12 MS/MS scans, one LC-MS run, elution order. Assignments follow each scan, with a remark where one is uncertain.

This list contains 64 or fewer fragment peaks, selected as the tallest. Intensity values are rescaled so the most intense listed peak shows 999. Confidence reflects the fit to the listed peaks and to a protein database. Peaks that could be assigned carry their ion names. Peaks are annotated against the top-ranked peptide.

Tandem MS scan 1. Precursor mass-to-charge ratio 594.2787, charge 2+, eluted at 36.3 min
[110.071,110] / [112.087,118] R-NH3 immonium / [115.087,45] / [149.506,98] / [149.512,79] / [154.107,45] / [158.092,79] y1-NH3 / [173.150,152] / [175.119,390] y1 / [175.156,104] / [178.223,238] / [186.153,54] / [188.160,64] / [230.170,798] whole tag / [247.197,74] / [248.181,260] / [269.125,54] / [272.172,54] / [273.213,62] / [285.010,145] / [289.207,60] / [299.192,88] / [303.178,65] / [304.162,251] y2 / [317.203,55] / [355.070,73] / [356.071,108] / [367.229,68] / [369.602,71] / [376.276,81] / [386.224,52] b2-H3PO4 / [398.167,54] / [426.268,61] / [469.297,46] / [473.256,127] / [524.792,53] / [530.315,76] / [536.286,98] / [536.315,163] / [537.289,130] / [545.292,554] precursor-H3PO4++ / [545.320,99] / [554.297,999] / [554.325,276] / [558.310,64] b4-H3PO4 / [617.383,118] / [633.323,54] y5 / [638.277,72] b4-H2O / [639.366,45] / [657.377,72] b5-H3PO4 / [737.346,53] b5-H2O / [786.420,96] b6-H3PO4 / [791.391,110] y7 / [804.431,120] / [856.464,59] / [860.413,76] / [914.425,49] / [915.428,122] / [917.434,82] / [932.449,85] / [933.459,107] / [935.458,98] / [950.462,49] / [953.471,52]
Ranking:
#1 (+229.16)-S(+79.97)SATVEER, moderate, 70%
#2 (+229.16)-SS(+79.97)ATVEER, very low, 30%

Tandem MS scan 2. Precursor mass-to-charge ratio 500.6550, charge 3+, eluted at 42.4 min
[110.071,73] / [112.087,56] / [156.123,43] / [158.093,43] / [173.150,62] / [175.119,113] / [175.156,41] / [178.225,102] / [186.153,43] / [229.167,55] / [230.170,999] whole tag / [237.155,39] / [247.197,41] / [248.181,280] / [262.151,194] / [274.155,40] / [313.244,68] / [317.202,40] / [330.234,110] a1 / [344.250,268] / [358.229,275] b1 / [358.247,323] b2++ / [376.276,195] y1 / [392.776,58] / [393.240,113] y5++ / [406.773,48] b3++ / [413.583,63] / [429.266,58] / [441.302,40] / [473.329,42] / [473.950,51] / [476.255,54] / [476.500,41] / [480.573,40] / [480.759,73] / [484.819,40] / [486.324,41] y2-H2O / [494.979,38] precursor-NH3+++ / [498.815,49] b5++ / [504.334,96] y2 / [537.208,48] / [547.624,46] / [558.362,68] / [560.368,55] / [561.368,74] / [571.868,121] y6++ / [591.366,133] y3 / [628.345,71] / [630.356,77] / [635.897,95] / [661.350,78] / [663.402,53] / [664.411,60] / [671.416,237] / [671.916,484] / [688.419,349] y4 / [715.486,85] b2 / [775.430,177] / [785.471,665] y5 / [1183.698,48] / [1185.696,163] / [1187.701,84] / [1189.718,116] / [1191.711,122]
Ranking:
#1 (+229.16)-QK(+229.16)PPSQK(+229.16), very high, 99%
Matched intensity: 46%

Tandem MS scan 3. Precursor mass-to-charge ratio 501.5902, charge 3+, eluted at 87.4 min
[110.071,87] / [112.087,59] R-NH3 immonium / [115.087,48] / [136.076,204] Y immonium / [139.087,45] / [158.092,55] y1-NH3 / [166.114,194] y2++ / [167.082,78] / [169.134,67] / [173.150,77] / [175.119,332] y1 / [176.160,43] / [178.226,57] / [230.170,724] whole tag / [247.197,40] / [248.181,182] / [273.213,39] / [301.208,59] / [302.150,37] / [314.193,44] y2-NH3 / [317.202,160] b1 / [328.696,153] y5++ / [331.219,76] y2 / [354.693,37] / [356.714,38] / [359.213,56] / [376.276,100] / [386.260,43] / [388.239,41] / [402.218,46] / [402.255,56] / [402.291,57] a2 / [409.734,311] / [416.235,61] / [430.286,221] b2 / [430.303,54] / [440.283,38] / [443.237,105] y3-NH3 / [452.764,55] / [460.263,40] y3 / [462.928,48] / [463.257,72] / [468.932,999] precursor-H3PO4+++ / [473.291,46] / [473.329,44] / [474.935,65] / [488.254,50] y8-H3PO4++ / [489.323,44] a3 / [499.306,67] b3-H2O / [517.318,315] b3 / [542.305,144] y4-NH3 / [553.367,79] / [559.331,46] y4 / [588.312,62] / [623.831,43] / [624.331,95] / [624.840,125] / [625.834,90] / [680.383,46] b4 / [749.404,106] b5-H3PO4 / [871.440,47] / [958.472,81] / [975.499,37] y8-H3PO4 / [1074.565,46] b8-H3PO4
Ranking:
#1 (+229.16)-SLSYS(+79.97)PVERR, very high, 99%
Matched intensity: 62%

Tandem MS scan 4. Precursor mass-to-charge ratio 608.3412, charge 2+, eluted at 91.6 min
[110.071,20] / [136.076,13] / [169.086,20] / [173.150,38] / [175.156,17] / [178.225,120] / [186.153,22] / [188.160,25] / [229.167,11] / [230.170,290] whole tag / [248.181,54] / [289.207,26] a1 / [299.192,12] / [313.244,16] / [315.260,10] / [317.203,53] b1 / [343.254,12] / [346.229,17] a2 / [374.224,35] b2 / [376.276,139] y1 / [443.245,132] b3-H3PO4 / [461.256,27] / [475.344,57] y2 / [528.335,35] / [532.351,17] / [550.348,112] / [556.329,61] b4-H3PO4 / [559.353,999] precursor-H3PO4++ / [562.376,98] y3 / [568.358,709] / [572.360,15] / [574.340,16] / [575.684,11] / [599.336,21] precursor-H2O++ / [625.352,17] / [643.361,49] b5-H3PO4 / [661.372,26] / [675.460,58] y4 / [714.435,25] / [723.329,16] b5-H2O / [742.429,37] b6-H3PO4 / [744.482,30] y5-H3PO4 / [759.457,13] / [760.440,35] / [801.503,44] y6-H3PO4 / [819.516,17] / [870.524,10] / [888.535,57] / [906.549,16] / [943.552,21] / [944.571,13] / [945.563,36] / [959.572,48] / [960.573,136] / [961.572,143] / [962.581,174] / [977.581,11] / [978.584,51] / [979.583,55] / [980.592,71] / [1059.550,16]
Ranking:
#1 (+229.16)-SGS(+79.97)ISVK(+229.16), very high, 99%
Matched intensity: 48%

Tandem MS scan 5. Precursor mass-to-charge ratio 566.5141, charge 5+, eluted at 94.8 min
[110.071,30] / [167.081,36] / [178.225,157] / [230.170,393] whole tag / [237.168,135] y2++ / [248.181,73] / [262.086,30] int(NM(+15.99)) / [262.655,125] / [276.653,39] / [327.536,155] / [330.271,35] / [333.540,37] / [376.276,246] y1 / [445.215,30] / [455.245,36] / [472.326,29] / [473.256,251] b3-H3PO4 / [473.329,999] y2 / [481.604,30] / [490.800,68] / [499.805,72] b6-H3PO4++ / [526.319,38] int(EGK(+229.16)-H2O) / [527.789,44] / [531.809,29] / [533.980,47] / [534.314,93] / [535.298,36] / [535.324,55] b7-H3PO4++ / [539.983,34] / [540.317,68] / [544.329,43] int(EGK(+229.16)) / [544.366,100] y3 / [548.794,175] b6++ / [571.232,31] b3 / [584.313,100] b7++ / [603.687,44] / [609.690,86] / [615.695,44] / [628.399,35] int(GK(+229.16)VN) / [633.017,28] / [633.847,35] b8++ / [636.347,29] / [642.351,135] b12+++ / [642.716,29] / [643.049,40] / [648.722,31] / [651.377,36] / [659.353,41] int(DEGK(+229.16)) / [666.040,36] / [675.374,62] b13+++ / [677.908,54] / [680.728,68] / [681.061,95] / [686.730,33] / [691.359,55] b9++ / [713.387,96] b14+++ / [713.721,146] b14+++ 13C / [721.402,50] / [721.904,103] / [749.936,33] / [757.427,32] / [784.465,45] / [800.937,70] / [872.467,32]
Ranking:
#1 (+229.16)-SSS(+79.97)PAK(+229.16)AVDEGK(+229.16)VNM(+15.99)APK(+229.16), moderate, 65%
#2 (+229.16)-SS(+79.97)SPAK(+229.16)AVDEGK(+229.16)VNM(+15.99)APK(+229.16), very low, 20%
#3 (+229.16)-S(+79.97)SSPAK(+229.16)AVDEGK(+229.16)VNM(+15.99)APK(+229.16), very low, 15%

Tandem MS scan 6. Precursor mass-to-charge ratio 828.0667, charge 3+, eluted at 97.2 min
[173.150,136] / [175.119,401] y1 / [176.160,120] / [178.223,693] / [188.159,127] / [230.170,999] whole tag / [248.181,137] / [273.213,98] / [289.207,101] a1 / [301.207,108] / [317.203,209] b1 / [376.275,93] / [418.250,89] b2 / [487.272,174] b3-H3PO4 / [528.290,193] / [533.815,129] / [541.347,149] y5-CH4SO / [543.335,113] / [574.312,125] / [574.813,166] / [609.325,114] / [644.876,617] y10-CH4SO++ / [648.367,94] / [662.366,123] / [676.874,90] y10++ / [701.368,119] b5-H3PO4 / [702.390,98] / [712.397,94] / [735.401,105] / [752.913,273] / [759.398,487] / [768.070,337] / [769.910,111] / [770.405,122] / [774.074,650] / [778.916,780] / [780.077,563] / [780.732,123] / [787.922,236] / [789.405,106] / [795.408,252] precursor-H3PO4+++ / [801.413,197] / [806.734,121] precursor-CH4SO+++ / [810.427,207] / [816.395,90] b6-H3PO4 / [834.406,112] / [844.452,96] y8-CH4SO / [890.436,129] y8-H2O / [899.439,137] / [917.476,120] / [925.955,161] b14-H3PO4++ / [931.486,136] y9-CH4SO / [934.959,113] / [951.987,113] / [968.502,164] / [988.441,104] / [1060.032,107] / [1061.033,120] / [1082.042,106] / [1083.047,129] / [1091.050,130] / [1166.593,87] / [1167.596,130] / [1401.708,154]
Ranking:
#1 (+229.16)-STS(+79.97)VDDTDK(+229.16)SSSEAIM(+15.99)VR, moderate, 70%
#2 (+229.16)-STSVDDT(+79.97)DK(+229.16)SSSEAIM(+15.99)VR, very low, 15%

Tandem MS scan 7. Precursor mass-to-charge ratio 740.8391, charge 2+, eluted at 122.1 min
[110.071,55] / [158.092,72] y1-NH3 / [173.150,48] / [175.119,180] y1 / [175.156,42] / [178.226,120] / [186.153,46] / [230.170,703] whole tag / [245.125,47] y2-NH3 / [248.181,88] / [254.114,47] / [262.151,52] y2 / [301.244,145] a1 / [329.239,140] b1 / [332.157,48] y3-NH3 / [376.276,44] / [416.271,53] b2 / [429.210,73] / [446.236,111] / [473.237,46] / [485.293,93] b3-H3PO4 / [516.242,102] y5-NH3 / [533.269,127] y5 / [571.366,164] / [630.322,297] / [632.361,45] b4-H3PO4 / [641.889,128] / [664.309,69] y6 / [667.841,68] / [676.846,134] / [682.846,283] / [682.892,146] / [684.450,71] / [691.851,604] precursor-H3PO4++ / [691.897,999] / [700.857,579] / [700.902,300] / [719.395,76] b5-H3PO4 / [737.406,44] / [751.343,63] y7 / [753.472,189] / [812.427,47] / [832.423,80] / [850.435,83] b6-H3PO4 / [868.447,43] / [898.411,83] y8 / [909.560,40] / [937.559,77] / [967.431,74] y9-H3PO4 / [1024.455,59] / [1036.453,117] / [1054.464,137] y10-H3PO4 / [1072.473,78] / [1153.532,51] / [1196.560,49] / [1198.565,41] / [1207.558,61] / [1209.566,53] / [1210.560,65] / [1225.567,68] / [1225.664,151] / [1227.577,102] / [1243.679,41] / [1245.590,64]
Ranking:
#1 (+229.16)-VSS(+79.97)FSMPSSSR, very high, 98%
Matched intensity: 36%

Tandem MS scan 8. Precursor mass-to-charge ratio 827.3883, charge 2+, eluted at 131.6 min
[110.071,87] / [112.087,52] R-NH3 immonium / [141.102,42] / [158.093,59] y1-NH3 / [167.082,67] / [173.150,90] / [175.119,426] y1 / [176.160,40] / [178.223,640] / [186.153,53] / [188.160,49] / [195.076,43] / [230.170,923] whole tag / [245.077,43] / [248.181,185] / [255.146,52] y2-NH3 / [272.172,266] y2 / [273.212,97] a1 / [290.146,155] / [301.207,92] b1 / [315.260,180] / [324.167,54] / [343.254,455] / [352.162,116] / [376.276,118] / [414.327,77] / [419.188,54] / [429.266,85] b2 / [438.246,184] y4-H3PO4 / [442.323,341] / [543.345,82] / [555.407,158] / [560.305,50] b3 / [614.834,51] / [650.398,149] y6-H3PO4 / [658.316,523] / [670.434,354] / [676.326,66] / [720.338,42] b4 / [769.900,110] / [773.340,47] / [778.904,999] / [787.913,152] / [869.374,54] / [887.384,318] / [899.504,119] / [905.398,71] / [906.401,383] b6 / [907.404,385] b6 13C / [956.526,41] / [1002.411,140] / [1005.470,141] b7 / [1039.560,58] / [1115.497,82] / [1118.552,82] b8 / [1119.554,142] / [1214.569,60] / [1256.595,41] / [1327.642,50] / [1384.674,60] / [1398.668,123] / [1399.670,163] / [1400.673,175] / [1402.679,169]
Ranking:
#1 (+229.16)-AQMC(+57.02)ADVLPS(+79.97)PR, very high, 99%
Matched intensity: 32%

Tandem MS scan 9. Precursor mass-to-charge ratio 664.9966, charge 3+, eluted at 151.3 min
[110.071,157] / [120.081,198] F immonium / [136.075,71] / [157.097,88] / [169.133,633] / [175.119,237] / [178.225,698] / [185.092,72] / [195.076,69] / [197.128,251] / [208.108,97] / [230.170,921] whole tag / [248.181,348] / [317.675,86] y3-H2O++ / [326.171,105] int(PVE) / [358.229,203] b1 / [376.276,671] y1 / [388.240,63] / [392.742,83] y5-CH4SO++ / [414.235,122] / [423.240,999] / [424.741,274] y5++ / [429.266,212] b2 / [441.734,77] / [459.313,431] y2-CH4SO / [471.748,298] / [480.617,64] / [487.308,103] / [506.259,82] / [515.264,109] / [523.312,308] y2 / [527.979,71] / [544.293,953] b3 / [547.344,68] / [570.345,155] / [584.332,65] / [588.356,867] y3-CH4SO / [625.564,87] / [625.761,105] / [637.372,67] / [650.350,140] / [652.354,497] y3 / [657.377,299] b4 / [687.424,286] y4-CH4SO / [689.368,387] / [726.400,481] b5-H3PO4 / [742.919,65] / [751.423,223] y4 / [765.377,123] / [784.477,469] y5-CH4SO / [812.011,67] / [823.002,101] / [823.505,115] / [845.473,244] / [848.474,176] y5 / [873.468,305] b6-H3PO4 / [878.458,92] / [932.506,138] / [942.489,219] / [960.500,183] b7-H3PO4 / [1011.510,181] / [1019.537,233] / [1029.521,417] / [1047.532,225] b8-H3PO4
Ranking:
#1 (+229.16)-QADLS(+79.97)FSSPVEM(+15.99)K(+229.16), high, 90%
Matched intensity: 52%

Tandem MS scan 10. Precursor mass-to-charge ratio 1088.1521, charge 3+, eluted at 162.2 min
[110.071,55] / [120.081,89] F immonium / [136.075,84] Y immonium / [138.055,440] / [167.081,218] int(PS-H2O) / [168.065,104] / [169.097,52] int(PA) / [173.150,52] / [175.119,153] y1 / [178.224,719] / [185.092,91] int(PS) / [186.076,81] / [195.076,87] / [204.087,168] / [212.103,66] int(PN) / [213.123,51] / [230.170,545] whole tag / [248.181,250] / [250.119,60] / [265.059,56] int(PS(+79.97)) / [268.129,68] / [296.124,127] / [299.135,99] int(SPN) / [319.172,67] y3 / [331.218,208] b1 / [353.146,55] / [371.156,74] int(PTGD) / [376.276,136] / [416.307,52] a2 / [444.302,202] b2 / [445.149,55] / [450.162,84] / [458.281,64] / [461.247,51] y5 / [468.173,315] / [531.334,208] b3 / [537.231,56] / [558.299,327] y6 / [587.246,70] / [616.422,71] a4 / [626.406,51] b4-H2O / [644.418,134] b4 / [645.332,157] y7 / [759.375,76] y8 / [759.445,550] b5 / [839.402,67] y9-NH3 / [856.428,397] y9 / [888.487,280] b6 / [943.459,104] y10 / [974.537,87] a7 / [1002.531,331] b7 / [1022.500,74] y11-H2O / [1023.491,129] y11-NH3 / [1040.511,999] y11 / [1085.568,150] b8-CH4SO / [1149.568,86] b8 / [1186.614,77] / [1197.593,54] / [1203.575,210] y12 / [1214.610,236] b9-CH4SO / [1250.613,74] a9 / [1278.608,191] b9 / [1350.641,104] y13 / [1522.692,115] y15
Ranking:
#1 (+229.16)-TISIDENM(+15.99)EPS(+79.97)PTGDFYPSPNSPAAGSR, high, 85%
#2 (+229.16)-TISIDENM(+15.99)EPSPT(+79.97)GDFYPSPNSPAAGSR, very low, 10%
Matched intensity: 69%

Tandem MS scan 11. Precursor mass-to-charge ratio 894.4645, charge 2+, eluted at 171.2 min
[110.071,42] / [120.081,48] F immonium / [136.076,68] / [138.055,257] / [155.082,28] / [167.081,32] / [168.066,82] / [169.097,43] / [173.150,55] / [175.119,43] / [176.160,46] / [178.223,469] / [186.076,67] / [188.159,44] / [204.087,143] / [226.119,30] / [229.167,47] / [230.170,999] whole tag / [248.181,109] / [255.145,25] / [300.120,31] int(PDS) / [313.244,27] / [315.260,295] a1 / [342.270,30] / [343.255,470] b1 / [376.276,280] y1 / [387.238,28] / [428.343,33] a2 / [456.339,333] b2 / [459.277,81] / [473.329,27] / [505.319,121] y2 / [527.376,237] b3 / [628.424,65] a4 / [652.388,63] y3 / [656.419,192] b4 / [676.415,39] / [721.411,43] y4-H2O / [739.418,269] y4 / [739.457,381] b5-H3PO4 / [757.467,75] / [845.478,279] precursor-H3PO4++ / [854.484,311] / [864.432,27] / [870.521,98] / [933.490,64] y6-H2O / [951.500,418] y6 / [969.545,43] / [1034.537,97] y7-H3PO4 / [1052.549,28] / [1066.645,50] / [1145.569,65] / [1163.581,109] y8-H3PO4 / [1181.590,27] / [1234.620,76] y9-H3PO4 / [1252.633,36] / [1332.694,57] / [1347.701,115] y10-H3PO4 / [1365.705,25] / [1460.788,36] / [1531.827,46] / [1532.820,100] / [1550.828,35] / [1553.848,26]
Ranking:
#1 (+229.16)-ILAET(+79.97)PDSFEK(+229.16), high, 95%
Matched intensity: 63%

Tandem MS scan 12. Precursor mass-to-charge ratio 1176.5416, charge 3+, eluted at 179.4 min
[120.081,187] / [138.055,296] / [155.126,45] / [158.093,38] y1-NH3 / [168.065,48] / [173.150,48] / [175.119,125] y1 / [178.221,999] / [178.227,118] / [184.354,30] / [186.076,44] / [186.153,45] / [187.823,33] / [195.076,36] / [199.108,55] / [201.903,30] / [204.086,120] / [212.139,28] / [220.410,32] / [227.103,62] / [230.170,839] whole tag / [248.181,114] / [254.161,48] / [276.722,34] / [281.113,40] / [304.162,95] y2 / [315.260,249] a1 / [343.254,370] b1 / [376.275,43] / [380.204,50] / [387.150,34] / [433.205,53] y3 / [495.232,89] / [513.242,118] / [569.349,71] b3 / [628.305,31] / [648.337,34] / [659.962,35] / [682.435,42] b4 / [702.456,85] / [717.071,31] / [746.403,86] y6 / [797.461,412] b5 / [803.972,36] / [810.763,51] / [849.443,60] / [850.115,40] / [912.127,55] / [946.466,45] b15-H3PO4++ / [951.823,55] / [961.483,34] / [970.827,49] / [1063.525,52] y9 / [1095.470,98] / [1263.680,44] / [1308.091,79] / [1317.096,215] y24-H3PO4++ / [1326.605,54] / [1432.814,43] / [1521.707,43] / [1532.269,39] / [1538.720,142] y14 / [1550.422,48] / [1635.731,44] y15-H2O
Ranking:
#1 (+229.16)-LPELDPRGS(+79.97)DEENLDSETSASTESLLEER, high, 90%
Matched intensity: 43%

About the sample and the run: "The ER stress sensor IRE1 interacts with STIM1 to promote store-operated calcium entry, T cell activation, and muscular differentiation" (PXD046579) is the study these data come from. The sample was taken from Mus musculus. Phosphoproteomic comparison of IRE1 knockout mouse embryonic fibroblasts with knockout cells re-expressing HA-tagged IRE1, grown in 25 mM glucose medium. Biological replicates of both genotypes were TMT-labelled, pooled and analysed in a single multiplexed run after phosphopeptide enrichment. Recorded for this sample: strain: mouse embryonic fibroblasts; material: cells; medium: 25 mM glucose medium; extract: Fe-NTA phosphopeptide enrichment; mixed genotypes: IRE1 knockout and IRE1 knockout with IRE1-HA re-expression. Protease: trypsin. Instrument: Orbitrap Fusion Lumos (fragmentation by HCD).